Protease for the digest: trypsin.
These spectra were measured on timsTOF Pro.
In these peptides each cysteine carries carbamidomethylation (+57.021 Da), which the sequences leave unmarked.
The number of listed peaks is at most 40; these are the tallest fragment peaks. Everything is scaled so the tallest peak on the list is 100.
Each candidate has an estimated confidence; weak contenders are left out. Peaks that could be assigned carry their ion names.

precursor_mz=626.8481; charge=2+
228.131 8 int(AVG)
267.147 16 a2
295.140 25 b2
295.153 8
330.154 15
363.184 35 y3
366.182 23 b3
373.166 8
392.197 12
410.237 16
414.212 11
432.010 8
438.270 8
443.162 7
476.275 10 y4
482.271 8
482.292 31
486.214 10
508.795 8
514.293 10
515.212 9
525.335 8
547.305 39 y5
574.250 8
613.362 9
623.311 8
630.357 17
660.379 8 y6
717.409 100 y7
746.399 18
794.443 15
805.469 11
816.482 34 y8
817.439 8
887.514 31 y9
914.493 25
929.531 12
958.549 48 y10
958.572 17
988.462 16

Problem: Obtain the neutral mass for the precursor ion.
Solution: First m/z − 1.00728, then × 2: 1251.682 Da.

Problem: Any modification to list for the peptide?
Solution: Negative.

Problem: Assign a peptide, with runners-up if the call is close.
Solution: FFAAVGLALSEK [99%]